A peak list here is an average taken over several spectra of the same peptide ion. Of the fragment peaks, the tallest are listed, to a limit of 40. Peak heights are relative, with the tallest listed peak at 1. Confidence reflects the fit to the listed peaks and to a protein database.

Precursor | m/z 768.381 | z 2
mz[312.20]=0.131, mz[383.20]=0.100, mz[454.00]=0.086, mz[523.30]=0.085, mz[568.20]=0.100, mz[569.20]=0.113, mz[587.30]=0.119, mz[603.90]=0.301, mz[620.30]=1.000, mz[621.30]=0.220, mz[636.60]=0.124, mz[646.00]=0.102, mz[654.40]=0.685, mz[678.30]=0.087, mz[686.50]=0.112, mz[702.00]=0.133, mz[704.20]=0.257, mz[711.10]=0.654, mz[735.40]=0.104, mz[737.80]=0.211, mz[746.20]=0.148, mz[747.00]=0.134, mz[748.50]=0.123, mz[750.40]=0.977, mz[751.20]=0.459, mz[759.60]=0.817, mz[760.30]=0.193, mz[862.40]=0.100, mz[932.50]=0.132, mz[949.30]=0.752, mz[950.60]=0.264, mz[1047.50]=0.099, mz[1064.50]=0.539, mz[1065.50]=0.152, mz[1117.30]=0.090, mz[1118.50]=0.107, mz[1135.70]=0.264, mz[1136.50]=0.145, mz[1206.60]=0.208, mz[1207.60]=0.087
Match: DLTAADSNKPSTTSK, 0.99
Mods: none
Chemical formula: C62H106N18O27
Calculated mass: 1534.7475 Da
Bond coverage: 10 of 14
Protein: CCR4-Not complex 3'-5'-exoribonuclease subunit Ccr4 (ccr4, O74874)
Species: Schizosaccharomyces pombe
Residues the ladder does not order: S11-K15
Fragment annotation: b3-H2O+ = 312.20, b4-H2O+ = 383.20, y5+ = 523.30, y11++ = 568.20, b6-H2O+ = 569.20, b6+ = 587.30, y12++ = 603.90, y6+ = 620.30, y6+ isotope = 621.30, y13++ = 654.40, y14++ = 711.10, y7+ = 748.50, precursor-H2O++ = 759.60, y8+ = 862.40, y9-NH3+ = 932.50, y9+ = 949.30, y10-NH3+ = 1047.50, y10+ = 1064.50, y10+ isotope = 1065.50, y11-NH3+ = 1118.50, y11+ = 1135.70, y11+ isotope = 1136.50, y12+ = 1206.60, y12+ isotope = 1207.60

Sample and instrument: In terms of species, the sample is from Schizosaccharomyces pombe. Precursors were fragmented using CID. Fragment m/z values are accurate only to about 0.5.